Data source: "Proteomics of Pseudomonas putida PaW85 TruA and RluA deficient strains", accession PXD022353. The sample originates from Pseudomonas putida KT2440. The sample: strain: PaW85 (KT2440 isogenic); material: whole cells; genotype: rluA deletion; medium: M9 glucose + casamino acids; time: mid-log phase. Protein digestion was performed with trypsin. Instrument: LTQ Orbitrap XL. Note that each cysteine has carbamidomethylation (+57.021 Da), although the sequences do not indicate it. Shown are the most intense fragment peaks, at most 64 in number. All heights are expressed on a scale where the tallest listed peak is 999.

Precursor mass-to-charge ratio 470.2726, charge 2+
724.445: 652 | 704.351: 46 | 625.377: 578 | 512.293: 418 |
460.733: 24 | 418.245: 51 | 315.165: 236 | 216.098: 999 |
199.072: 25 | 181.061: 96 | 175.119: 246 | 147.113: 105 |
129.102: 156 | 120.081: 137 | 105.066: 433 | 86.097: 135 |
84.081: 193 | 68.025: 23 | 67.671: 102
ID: SQVISHIR
ID confidence: almost certain
Mass error: +0.9 ppm | Matched intensity: 72% | Backbone bonds with an ion: 4 of 7 | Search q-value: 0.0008 | Precursor neutral mass: 938.531 Da | Order taken from the database: S1-Q2, S5-I7
Fragment ions:
imm L/I 86.097
y1 175.119
b2-NH3 199.072
b2 216.098
b3 315.165
y7-NH3++ 418.245
y4 512.293
y5 625.377
y6 724.445